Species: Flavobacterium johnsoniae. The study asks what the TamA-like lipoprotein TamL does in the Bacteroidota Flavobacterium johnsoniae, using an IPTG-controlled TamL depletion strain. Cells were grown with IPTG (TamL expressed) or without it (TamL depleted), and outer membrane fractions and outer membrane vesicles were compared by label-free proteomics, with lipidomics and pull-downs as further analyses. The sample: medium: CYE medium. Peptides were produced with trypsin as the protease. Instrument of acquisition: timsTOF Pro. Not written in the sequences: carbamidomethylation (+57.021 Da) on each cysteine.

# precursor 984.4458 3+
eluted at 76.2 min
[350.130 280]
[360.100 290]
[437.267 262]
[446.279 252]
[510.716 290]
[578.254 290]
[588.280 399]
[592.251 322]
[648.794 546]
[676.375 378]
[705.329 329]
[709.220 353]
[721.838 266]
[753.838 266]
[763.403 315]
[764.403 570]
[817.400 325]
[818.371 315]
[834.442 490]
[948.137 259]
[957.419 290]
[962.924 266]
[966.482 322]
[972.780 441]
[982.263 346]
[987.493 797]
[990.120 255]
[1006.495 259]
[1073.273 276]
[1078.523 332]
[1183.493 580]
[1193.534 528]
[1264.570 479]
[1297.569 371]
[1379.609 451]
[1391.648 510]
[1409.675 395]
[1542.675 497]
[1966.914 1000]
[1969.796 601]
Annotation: 446.279 y(3) | 588.280 b(5) | 676.375 y(5) | 763.403 y(6) | 817.400 y(7)-NH3 | 818.371 b(7) | 834.442 y(7) | 1078.523 y(9) | 1183.493 b(10) | 1193.534 y(10) | 1264.570 y(11) | 1379.609 y(12) | 1391.648 b(12)-H2O | 1409.675 b(12) | 1542.675 y(13)
Top hit: ITMNQTESDYLIYDADDEASTEWLK 0.99
Modified residues: none
Formula: C128H191N29O49S
Monoisotopic mass: 2950.3066 Da
Precursor error: +3.0 ppm
Explained intensity: 40%
Cleavages seen: 12 of 24
Source protein: UDP-N-acetylmuramoylalanine--D-glutamate ligase (murD, A5FIY1)
Measured neutral mass: 2950.316 Da
Order taken from the database: I1-Q5, T6-E7, S8-Y10, D17-E18, T21-E22, W23-K25